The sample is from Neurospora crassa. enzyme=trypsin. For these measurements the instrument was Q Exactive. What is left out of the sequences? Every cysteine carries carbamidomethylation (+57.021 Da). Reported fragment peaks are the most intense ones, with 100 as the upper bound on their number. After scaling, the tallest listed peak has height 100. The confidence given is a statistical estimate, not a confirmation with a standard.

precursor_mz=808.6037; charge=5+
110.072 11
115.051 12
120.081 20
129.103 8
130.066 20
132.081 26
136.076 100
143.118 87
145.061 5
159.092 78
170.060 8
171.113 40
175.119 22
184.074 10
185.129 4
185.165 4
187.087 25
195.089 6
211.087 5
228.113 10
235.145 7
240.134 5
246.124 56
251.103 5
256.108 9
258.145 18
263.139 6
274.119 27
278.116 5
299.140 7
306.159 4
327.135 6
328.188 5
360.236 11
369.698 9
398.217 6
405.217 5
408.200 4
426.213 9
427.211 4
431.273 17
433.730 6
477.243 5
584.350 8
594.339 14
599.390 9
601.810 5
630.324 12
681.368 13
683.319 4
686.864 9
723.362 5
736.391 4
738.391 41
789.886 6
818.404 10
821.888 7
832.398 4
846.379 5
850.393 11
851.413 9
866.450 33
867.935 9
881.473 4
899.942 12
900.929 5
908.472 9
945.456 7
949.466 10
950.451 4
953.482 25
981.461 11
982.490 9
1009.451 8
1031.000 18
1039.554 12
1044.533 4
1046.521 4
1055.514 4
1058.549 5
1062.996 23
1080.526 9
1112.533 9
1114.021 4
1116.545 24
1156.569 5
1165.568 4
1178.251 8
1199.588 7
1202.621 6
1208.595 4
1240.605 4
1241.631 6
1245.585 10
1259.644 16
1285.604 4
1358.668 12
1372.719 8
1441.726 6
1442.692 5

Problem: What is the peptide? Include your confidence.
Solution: GLSWGGSLIRPEATGYGLVYYVGHM[Oxidation]LEYSGAGSYAGKR, probability 99%

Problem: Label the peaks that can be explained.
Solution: 175.119 is y1, 360.236 is y3, 431.273 is y4, 594.339 is y5, 681.368 is y6, 738.391 is y7, 369.698 is y7(2+), 405.217 is y8(2+), 866.450 is y9, 433.730 is y9(2+), 953.482 is y10, 477.243 is y10(2+), 1116.545 is y11, 1245.585 is y12, 1358.668 is y13, 821.888 is y15(2+), 850.393 is y16(2+), 981.461 is y18(2+), 1062.996 is y19(2+), 1112.533 is y20(2+), 171.113 is b2, 258.145 is b3, 908.472 is b18(2+), 789.886 is y15-64(2+), 818.404 is y16-64(2+), 949.466 is y18-64(2+), 1031.000 is y19-64(2+), 1080.526 is y20-64(2+), 240.134 is b3-18, 426.213 is b4-18, 143.118 is a2, 115.051 is internal GG, 145.061 is internal GS, 195.089 is internal GH, 235.145 is internal VY-28, 246.124 is internal SW-28, 251.103 is internal YS, 256.108 is internal SW-18, 263.139 is internal VY, 274.119 is internal SW, 278.116 is internal GYG, 299.140 is internal YY-28, 327.135 is internal YY, 110.072 is imm H, 136.076 is imm Y, 159.092 is imm W

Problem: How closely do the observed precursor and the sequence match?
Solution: m/z (calc) = 808.6020; error = +2.2 ppm.

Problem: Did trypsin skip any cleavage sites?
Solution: The count is 1, after K37.

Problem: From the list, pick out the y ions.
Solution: y1, y3, y4, y5, y6, y7, y8, y9, y10, y11, y12, y13, y15, y16, y18, y19 and y20.

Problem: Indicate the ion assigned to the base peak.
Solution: Ion imm Y is the peak at m/z 136.076: the immonium ion of tyrosine.